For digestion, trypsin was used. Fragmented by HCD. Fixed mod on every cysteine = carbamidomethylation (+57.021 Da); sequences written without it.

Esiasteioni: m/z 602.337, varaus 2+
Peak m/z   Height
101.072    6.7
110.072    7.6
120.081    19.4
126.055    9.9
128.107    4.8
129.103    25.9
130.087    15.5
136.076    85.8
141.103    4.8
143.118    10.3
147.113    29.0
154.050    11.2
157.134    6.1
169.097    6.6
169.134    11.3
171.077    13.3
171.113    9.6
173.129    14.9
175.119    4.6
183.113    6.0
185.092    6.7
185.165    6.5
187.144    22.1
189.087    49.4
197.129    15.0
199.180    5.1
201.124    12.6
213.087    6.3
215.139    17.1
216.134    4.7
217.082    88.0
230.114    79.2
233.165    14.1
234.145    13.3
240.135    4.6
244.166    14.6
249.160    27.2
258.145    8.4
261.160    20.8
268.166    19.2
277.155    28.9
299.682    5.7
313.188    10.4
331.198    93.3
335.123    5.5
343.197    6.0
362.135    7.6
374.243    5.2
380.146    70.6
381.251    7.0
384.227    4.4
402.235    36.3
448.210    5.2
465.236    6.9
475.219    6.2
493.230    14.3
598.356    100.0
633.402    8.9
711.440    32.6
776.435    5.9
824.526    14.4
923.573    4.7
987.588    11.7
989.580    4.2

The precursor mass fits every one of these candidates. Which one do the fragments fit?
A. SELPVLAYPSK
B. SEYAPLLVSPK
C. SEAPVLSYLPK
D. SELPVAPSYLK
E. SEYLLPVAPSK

E fits best. The matched b and y ions number 5 for A, 7 for B, 4 for C, 3 for D and 12 for E.

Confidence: 99%
Peak assignments: y1-H2O at 129.103 | y1-NH3 at 130.087 | imm Y at 136.076 | int(AP-CO) at 141.103 | int(VA-CO) at 143.118 | y1 at 147.113 | int(AP) at 169.097 | int(PV-CO) at 169.134 | int(VA) at 171.113 | int(PS) at 185.092 | a2 at 189.087 | int(PV) at 197.129 | y2-H2O at 216.134 | b2 at 217.082 | y2 at 234.145 | int(YL-CO) at 249.160 | int(PVA) at 268.166 | int(YL) at 277.155 | y6++ at 299.682 | y3-H2O at 313.188 | y3 at 331.198 | b3-H2O at 362.135 | b3 at 380.146 | int(LPVA) at 381.251 | y4-H2O at 384.227 | y4 at 402.235 | a4 at 465.236 | b4-H2O at 475.219 | b4 at 493.230 | y6 at 598.356 | y7 at 711.440 | y8 at 824.526 | y9 at 987.588